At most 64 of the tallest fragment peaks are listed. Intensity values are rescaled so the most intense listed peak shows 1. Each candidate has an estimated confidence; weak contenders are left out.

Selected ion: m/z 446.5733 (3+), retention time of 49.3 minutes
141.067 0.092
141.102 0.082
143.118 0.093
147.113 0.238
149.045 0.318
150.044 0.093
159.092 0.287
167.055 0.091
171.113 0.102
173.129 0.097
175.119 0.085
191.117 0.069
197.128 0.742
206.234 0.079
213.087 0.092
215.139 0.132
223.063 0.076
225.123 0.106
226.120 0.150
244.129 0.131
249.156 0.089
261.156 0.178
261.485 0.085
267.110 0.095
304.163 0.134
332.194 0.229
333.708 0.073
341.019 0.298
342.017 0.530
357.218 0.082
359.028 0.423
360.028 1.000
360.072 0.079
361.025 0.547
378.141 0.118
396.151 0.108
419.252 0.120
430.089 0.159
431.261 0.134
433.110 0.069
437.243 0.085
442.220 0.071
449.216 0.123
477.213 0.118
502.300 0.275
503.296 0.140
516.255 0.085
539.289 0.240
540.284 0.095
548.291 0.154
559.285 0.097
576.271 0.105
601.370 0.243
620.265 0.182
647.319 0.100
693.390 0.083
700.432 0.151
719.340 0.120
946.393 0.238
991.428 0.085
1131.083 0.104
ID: ELEEHVVAVANK (secure)
PTMs: none
Monoisotopic mass: 1336.6987 Da
Mass error: -0.5 ppm
Matched intensity: 27%
Bond coverage: 9 of 11
From protein: Trafficking protein particle complex 8 (Trappc8, A0A286YCX6)
Location: 712-723
Precursor neutral mass: 1336.698 Da
What each peak is: y1 +K 147.113, y2 +N 261.156, y3 +A 332.194, y4 +V 431.261, y5 +A 502.300, y6 +V 601.370, y7 +V 700.432, y8^2 +H 419.252, y10^2 +EE 548.291, b10^2 539.289, y2-NH3 244.129, b2-H2O 225.123, b5-H2O 620.265, b6-H2O 719.340, a2 215.139, internal-EEH-H2O 378.141, internal-EEH 396.151

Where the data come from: The sample was obtained from Mus musculus. Digestion enzyme: trypsin. Instrument: Orbitrap Exploris 480; fragmentation: HCD.